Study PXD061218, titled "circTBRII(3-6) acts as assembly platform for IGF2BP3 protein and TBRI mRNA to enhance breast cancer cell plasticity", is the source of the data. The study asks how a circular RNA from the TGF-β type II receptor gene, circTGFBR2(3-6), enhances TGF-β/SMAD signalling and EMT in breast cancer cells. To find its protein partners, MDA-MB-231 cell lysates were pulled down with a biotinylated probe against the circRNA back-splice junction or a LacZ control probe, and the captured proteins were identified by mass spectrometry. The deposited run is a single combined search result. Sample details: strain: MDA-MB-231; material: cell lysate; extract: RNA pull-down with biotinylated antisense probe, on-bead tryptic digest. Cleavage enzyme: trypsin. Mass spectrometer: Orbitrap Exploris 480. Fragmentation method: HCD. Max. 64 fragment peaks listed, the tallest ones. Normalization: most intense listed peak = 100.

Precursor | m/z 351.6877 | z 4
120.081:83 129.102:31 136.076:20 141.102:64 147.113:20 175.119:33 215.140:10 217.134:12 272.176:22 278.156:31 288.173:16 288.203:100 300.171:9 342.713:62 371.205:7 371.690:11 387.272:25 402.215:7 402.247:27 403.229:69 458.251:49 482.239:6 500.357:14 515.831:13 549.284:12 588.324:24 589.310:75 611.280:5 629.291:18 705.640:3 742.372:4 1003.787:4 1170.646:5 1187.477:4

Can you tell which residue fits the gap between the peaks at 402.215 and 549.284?
For a gap of 147.069, the match is phenylalanine (F), with residue mass 147.068.

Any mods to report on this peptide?
None to report.

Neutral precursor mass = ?
First m/z − 1.00728, then × 4: 1402.722 Da.

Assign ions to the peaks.
147.113 → y1 +K
371.205 → y3 +HS
629.291 → y5 +EE
742.372 → y6 +L
371.690 → y6++
402.215 → b3 +KWS
549.284 → b4 +F
129.102 → y1-H2O
482.239 → y4-H2O
611.280 → y5-H2O
120.081 → Imm-F

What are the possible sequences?
KWSFLLEEHSK
Posterior probability: 0.99